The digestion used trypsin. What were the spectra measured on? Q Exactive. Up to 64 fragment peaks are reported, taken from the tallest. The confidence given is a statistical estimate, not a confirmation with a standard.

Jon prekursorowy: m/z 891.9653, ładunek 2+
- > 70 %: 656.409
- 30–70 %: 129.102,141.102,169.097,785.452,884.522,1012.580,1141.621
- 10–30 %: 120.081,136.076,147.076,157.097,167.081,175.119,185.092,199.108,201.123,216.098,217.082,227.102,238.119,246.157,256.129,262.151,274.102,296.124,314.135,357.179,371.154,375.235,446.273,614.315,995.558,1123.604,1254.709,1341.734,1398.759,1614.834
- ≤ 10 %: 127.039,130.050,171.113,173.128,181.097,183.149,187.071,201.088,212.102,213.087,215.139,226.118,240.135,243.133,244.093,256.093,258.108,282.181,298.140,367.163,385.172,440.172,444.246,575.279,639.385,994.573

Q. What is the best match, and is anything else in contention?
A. APSEGSLEQVEPIAISR
ID confidence: 0.99

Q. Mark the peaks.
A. 141.102 (a2), 157.097 (int PS-CO), 167.081 (int PS-H2O), 169.097 (b2), 173.128 (int SL-CO), 175.119 (y1), 185.092 (int PS), 187.071 (int EG), 199.108 (int EP-CO), 201.123 (int SL), 215.139 (int LE-CO), 217.082 (int SE), 227.102 (int EP), 238.119 (b3-H2O), 243.133 (int LE), 256.093 (int SEG-H2O), 256.129 (b3), 258.108 (int EQ), 262.151 (y2), 274.102 (int SEG), 282.181 (int PIA), 296.124 (int PSE-H2O), 314.135 (int PSE), 357.179 (a4), 367.163 (b4-H2O), 371.154 (int PSEG), 375.235 (y3), 385.172 (b4), 446.273 (y4), 639.385 (y6-NH3), 656.409 (y6), 785.452 (y7), 884.522 (y8), 994.573 (y9-H2O), 995.558 (y9-NH3), 1012.580 (y9), 1123.604 (y10-H2O), 1141.621 (y10), 1254.709 (y11), 1341.734 (y12), 1398.759 (y13), 1614.834 (y15)

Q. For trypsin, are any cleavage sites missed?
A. Zero.

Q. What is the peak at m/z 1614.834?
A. The annotation at m/z 1614.834 is y15, which stands for the last 15 residues (SEGSLEQVEPIAISR), charge 1+.

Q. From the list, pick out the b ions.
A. b2, b3 and b4.